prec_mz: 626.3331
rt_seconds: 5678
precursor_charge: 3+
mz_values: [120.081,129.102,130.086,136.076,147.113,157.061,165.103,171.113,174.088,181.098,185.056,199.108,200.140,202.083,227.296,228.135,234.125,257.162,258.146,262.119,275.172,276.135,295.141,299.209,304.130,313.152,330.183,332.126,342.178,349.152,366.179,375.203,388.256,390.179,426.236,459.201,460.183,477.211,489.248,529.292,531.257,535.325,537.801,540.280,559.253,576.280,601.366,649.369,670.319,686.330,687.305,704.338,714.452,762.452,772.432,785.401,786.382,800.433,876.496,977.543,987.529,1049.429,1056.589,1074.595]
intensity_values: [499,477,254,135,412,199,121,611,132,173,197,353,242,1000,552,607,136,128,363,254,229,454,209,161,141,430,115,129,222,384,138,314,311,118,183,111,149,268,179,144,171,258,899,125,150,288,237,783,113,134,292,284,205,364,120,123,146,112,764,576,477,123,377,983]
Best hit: SNFQVAGVPTNINFLQK
Confidence in the match: 0.99
Elemental formula: C85H133N23O25; Mass error: -3.6 ppm; Explained intensity: 84%; Cleavages seen: 14 of 16; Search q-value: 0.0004; Precursor neutral mass: 1875.977 Da; Peptide ends: one end was not made by the enzyme; Residues whose order the peaks leave open: S1-N2, A6-G7
Ion assignments:
ion	m/z
b2	202.083
y9	1074.595
y9²⁺	537.801
y5	649.369
y7	876.496
int. VA	171.113
int. QV	228.135
y8	977.543
F immonium	120.081
y1-H2O	129.102
int. FQ	276.135
int. PTN	313.152
y1	147.113
b3	349.152
y9-H2O	1056.589
y6	762.452
y2-NH3	258.146
int. PT	199.108
int. FQV	375.203
y3	388.256
b7-NH3	687.305
b5	576.280
b7	704.338
b4	477.211
y4	535.325
int. NF	262.119
y1-NH3	130.086
int. QV-CO	200.140
y2	275.172
int. NIN	342.178
int. PTN-H2O	295.141
b2-NH3	185.056
int. PTNI	426.236
int. NFQV	489.248
int. PT-H2O	181.098
b5-NH3	559.253
b4-NH3	460.183
b8-NH3	786.382
y9-NH3²⁺	529.292
int. NF-CO	234.125
b7-H2O	686.330
a2	174.088
b3-NH3	332.126
y2-H2O	257.162
int. PTNIN	540.280
b8-H2O	785.401
int. NFQ	390.179
b4-H2O	459.201

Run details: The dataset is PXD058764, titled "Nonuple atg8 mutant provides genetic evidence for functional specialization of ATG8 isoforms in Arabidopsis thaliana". The sample comes from Arabidopsis thaliana. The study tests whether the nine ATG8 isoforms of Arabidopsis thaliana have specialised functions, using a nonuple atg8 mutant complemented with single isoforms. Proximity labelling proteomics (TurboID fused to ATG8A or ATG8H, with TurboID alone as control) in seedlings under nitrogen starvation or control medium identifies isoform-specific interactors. Experimental condition: strain: Col-0; material: seedlings, 7-day-old; extract: streptavidin pull-down of biotinylated proteins, on-bead trypsin digest. Protein cleavage by trypsin. Measured on Orbitrap Exploris 480 (HCD).